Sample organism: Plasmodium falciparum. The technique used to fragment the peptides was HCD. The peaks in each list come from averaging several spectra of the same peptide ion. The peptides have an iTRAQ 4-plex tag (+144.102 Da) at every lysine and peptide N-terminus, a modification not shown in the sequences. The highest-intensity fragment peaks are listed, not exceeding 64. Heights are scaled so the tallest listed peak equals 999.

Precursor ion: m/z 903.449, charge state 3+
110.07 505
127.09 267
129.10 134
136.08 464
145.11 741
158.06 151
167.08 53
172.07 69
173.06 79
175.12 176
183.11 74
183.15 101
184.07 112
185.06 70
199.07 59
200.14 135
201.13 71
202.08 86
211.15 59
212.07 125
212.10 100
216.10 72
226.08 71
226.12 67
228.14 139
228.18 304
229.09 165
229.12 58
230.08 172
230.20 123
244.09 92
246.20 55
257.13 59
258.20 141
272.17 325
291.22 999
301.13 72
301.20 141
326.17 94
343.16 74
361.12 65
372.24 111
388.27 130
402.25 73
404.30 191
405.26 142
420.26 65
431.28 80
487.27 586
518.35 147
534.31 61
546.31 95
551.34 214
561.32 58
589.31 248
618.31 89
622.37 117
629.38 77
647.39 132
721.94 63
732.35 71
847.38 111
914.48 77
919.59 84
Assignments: {"y1 +K": 291.22, "y2 +L": 404.30, "y3 +N": 518.35, "y4 +E": 647.39, "y5 +K": 919.59, "b1 +L": 258.20, "b2 +N": 372.24, "b3 +D": 487.27, "b4 +M": 618.31, "b5 +N": 732.35, "b6 +D": 847.38, "y4-H2O": 629.38, "y8-NH3²⁺": 622.37, "y10-H3PO4²⁺": 721.94, "a1": 230.20, "internal-NDM": 361.12, "cleaved tag": 145.11}
Ranked matches:
1. LNDMNDSSFLS[Phospho]NNLKENLK (40%)
2. LNDMNDS[Phospho]SFLSNNLKENLK (40%)
3. LNDMNDSS[Phospho]FLSNNLKENLK (20%)
The fragments leave the site open.